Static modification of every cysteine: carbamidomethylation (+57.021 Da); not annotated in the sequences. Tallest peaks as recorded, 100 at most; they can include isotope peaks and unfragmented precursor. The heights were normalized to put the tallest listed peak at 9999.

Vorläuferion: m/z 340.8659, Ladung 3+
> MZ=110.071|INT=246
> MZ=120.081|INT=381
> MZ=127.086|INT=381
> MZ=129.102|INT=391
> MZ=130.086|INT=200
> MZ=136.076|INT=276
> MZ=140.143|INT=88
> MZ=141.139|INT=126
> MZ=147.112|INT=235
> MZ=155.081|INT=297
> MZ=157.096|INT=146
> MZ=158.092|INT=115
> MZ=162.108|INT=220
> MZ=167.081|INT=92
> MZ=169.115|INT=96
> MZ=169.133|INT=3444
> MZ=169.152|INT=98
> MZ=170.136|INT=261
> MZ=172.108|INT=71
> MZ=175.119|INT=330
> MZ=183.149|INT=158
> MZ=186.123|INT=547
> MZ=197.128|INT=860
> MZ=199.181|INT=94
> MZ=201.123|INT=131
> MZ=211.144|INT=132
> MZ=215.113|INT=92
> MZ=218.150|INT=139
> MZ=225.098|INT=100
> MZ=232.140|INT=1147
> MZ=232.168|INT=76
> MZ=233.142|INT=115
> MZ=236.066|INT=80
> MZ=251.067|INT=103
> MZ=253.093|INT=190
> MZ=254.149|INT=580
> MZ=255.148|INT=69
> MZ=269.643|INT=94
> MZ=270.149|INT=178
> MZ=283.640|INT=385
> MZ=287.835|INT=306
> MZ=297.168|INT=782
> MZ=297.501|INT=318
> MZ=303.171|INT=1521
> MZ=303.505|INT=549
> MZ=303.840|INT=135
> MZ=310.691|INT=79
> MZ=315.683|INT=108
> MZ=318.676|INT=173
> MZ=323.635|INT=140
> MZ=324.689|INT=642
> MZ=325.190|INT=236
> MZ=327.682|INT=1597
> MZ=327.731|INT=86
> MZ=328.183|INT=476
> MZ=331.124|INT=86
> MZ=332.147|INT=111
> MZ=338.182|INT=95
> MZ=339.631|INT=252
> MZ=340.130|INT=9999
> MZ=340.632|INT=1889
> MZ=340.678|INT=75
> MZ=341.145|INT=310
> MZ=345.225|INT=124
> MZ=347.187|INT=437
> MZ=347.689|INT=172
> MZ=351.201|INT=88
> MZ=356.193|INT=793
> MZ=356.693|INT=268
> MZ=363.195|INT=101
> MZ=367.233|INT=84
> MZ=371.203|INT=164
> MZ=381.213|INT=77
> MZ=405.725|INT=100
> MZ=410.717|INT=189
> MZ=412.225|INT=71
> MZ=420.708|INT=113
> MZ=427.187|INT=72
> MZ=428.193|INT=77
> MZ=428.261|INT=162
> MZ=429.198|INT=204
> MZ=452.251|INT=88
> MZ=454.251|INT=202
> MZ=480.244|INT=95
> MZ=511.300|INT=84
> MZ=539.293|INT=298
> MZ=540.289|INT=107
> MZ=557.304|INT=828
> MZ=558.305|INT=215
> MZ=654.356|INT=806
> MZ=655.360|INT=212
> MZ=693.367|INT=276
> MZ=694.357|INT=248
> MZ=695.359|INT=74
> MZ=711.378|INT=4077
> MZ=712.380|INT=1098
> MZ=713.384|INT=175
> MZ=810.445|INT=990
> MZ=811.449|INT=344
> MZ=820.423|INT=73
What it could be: {"IPVGPET(-h2o)LGR": "80%", "IPVGPE(-h2o)TLGR": "10%"}
Localization is not certain.
Measured neutral mass: 1019.576 Da
Peak identities (best match):
- y1, 175.12
- y2, 232.14
- y3, 345.23
- y4, 428.26
- y5, 557.30
- y6, 654.36
- y6 2+, 327.68
- y7, 711.38
- y7 2+, 356.19
- y8, 810.45
- y8 2+, 405.73
- y9 2+, 454.25
- y9 3+, 303.17
- b2, 211.14
- b4, 367.23
- y1-NH3, 158.09
- y2-NH3, 215.11
- y5-H2O, 539.29
- y5-H2O 2+, 270.15
- y6-H2O 2+, 318.68
- y7-H2O, 693.37
- y7-NH3, 694.36
- y7-H2O 2+, 347.19
- a2, 183.15
- internal GP-CO, 127.09
- internal VG-CO, 129.10
- internal GP, 155.08
- internal VG, 157.10
- internal PV-CO, 169.13
- internal PV, 197.13
- internal PVG, 254.15
- internal PVGP, 351.20
- internal PVGPE, 480.24
- internal PV-CO isotope, 170.14
- y2 isotope, 233.14
- y9 3+ isotope, 303.51
- y9 3+ 2nd isotope, 303.84
- y6 2+ isotope, 328.18
- y7-H2O 2+ isotope, 347.69
- y7 2+ isotope, 356.69
- y5 isotope, 558.31
- y6 isotope, 655.36
- y7-NH3 isotope, 695.36
- y7 isotope, 712.38
- y7 2nd isotope, 713.38
- y8 isotope, 811.45

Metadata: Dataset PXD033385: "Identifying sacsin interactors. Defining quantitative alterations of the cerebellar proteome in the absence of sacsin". The study's record names Homo sapiens and Mus musculus. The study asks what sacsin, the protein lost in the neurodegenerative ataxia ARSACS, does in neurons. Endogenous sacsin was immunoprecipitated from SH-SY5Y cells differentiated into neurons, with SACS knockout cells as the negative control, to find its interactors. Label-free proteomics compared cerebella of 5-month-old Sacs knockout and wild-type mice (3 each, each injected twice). Sample details: strain: C57BL/6; material: cerebellum; genotype: wild type; extract: whole tissue lysate (8 M urea); method: Orbitrap Exploris 480. Proteolysis was carried out with trypsin. The peptide ions were fragmented by HCD.